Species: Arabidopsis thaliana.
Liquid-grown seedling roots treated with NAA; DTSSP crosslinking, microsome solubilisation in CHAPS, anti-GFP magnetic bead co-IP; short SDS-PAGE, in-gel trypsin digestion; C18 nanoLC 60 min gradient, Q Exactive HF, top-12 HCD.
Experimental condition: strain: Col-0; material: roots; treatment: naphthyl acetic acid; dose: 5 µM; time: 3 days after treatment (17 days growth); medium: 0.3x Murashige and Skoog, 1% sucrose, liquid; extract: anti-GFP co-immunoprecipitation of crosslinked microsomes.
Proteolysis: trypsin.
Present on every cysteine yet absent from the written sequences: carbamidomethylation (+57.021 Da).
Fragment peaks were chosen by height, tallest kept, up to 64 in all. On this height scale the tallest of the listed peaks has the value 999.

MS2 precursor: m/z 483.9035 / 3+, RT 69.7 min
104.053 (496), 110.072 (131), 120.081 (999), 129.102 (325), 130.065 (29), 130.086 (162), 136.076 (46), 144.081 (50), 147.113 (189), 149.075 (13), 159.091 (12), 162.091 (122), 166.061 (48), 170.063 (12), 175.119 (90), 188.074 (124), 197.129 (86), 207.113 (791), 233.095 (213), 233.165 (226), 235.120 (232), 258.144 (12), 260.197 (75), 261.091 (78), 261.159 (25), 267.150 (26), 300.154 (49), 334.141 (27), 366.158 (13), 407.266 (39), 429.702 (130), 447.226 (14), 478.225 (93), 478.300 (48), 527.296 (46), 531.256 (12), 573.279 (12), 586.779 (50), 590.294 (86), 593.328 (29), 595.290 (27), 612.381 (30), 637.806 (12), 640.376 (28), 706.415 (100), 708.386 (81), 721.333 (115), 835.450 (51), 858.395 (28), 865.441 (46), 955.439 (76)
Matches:
#1 SFFIPHMWQEK, probability 99%
Modified residues: none; Chemical formula: C70H96N16O16S; Calculated monoisotopic mass: 1448.6911 Da; Share of listed intensity explained: 71%; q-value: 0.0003; Residues the ladder does not order: S1-I4, W8-E10
Labelled peaks: 104.053 = M immonium, 110.072 = H immonium, 120.081 = F immonium, 129.102 = y1-H2O, 130.086 = y1-NH3, 147.113 = y1, 159.091 = W immonium, 207.113 = a2, 233.165 = internal-FI-CO, 235.120 = internal-PH, 258.144 = y2-H2O, 261.159 = internal-FI, 366.158 = internal-PHM, 429.702 = y6++, 478.225 = y7++, 590.294 = y4, 721.333 = y5, 858.395 = y6, 955.439 = y7
Probable co-eluting peptide: MELDAFLK [z=2] - 260.197 = y2, 261.091 = b2, 407.266 = y3, 478.300 = y4, 593.328 = y5, 706.415 = y6, 835.450 = y7